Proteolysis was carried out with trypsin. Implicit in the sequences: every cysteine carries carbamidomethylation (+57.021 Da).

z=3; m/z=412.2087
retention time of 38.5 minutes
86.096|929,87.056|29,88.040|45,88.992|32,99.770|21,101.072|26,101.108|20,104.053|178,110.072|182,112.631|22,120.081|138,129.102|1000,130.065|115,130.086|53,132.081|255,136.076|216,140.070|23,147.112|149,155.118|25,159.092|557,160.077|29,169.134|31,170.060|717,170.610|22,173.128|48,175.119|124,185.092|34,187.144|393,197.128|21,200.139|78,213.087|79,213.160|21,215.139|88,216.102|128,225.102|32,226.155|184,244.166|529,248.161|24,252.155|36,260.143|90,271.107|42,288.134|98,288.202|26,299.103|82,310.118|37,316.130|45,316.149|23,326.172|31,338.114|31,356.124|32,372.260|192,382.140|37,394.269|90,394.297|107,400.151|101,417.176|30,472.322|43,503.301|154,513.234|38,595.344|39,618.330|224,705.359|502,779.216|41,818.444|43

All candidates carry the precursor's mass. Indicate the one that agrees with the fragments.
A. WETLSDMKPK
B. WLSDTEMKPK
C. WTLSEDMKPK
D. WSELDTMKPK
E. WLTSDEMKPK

WETLSDMKPK, candidate A. b and y ions that find a matching peak: 10 for A, 5 for B, 7 for C, 5 for D and 5 for E.

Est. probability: 0.99
Assignments: {"L/I immonium": 86.096, "D immonium": 88.040, "K immonium": 101.108, "M immonium": 104.053, "y1-H2O": 129.102, "y1-NH3": 130.086, "y1": 147.112, "W immonium": 159.092, "TL-CO internal": 187.144, "TL-H2O internal": 197.128, "TL internal": 215.139, "y2-H2O": 226.155, "y2": 244.166, "y4²⁺": 252.155, "MK internal": 260.143, "a2": 288.134, "b2": 316.130, "LSD internal": 316.149, "y3": 372.260, "b3": 417.176, "y4": 503.301, "y5": 618.330, "y6": 705.359, "y7": 818.444}